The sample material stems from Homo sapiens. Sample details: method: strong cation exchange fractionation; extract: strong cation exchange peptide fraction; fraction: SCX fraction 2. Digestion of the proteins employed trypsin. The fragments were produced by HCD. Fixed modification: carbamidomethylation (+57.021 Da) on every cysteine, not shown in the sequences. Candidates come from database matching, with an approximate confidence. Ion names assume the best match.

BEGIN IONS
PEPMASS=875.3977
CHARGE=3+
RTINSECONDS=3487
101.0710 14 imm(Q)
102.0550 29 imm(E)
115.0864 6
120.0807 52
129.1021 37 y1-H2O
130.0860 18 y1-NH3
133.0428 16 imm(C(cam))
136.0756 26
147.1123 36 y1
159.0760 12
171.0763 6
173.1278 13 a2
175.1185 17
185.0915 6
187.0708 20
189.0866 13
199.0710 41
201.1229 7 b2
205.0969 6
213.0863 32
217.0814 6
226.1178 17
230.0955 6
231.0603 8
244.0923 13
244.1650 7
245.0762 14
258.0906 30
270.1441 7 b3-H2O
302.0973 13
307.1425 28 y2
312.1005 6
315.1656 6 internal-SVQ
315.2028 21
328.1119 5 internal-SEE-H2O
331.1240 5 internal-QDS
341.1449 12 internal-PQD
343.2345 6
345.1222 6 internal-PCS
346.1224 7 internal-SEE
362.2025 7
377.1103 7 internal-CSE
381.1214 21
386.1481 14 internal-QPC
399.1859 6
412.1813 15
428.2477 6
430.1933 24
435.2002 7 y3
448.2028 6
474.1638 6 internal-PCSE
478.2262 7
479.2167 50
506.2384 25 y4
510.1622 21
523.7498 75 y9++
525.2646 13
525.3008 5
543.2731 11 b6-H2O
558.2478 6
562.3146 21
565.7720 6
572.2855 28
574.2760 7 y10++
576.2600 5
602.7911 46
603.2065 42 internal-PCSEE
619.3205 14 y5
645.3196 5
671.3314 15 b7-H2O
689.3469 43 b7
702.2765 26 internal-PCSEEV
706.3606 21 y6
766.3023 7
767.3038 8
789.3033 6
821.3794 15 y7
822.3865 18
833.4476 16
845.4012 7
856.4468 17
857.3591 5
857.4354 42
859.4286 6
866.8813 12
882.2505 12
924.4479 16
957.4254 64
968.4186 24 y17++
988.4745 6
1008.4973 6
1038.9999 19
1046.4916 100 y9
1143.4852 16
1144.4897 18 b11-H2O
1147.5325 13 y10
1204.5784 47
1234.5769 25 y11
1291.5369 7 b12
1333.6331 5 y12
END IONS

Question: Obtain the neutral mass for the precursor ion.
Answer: 2623.171 Da, calculated as (m/z − 1.00728) × 3.

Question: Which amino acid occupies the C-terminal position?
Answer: That is lysine (K).

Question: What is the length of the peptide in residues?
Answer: Length: 24 residues.

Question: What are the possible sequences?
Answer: ISSSSVQPCSEEVSTPQDSLAQCK (0.99)

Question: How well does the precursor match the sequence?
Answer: Theoretical m/z 875.3987; mass error -1.1 ppm.

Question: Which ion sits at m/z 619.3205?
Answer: At m/z 619.3205: y5, corresponding to the last 5 residues (LAQCK), charge 1+.

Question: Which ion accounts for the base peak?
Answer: The peak at m/z 1046.4916 is the ion y9, which here means the last 9 residues (PQDSLAQCK), charge 1+.

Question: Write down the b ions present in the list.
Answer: b2, b7 and b12.